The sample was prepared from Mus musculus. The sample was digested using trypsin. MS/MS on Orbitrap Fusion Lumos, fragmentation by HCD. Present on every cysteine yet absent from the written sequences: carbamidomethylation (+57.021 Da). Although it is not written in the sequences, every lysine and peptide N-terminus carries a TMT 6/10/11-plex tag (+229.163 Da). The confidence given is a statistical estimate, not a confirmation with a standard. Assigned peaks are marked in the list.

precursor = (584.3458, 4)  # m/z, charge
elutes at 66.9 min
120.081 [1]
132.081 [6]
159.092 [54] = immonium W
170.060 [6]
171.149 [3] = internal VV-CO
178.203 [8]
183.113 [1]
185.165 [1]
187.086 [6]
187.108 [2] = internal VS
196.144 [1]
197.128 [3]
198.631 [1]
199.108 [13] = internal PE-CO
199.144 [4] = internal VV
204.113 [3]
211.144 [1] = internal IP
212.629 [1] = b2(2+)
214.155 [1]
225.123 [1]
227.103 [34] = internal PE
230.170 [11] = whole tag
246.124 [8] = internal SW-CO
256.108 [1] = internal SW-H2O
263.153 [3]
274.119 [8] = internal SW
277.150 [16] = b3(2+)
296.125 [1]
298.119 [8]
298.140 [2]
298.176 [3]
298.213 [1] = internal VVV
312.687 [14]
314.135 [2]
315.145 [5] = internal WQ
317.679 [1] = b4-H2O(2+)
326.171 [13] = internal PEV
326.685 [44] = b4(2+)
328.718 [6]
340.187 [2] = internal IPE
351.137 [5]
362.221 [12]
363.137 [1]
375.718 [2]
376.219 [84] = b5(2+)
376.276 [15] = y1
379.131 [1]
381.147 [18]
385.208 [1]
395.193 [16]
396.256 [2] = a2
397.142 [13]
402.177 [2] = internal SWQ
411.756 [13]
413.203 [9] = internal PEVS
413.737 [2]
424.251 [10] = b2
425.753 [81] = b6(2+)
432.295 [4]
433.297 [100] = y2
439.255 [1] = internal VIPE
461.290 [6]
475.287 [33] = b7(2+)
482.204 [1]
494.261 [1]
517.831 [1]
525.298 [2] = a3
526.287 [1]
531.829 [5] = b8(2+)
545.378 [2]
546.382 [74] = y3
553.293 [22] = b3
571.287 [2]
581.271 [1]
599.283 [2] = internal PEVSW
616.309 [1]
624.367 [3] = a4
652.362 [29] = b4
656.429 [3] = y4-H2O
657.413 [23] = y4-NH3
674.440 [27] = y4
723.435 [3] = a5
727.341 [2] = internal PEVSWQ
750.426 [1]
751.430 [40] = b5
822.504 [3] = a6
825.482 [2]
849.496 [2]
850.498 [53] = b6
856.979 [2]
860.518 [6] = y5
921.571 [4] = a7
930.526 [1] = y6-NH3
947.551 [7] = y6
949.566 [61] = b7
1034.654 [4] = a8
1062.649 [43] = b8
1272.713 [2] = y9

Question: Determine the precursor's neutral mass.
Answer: 2333.354 Da, i.e. (m/z − 1.00728) × 4.

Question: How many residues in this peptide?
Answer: Its length is 17 residues.

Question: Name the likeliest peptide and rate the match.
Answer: GHEVVVVIPEVSWQLGK - confident

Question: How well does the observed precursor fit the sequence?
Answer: Using the theoretical m/z of 584.3451, one obtains an error of +1.2 ppm.

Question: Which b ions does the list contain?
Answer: b2, b3, b4, b5, b6, b7 and b8.

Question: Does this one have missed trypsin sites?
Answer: Zero missed sites.

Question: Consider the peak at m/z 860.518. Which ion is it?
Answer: The ion observed at m/z 860.518 is y5. It represents the last 5 residues (WQLGK), charge 1+.